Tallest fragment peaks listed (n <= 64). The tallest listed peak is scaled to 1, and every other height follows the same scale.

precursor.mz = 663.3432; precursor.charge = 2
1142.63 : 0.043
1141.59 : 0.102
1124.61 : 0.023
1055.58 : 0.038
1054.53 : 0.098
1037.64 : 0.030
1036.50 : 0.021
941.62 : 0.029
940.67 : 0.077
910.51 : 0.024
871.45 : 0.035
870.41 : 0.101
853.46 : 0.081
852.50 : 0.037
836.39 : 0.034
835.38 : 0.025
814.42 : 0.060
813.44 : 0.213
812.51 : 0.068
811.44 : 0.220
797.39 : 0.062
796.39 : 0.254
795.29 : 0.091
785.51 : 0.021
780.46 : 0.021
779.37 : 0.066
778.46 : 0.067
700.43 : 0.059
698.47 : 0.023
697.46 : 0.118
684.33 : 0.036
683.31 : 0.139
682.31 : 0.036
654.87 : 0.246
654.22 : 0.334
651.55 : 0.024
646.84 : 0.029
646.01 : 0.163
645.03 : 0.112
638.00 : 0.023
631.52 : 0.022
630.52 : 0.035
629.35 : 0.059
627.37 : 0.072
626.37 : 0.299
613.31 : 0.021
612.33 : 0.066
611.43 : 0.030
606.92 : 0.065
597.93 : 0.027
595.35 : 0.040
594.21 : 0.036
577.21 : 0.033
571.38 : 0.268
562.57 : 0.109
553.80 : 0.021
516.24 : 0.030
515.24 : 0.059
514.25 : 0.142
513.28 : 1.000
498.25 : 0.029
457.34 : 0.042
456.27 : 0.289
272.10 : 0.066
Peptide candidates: {"LASNENALGPSPR": "99%"}
Modifications: none
Chemical formula: C55H92N18O20
Calculated mass: 1324.6735 Da
Precursor error: -1.3 ppm
Explained intensity: 74%
Backbone bonds with an ion: 7 of 12
Precursor neutral mass: 1324.672 Da
Residues the ladder does not order: S3-E5, P10-R13
Assigned peaks: y4 at 456.27; y5 +G at 513.28; y6 +L at 626.37; y7 +A at 697.46; y8 +N at 811.44; y11 +SNE at 1141.59; y11++ at 571.38; y12++ +A at 606.92; b5 at 515.24; b6 +N at 629.35; b7 +A at 700.43; b8 +L at 813.44; b9 +G at 870.41; y11-NH3 at 1124.61; b5-NH3 at 498.25; b6-NH3 at 612.33; b7-H2O at 682.31; b7-NH3 at 683.31; b8-NH3 at 796.39; b9-H2O at 852.50; b9-NH3 at 853.46; y10 or b11 at 1054.53; p-H2O++ at 654.22; y4 isotope at 457.34; y5 isotope at 514.25; b6-NH3 isotope at 613.31; y6 isotope at 627.37; b7-NH3 isotope at 684.33; y7 isotope at 698.47; b8-NH3 isotope at 797.39; y8 isotope at 812.51; b8 isotope at 814.42; b9 isotope at 871.45; y11 isotope at 1142.63

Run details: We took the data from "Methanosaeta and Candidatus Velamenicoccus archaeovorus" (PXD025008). Recorded for this sample: run type: fraction series; organism: Methanosaeta and Candidatus Velamenicoccus archaeovorus (enrichment culture); material: cells; medium: methanogenic medium with limonene as carbon source; fraction: gel slice 10. The peptides result from digestion with trypsin. MS2 spectra: CID, acquired on LTQ Orbitrap Velos. Expect fragment mass errors of up to 0.5 m/z.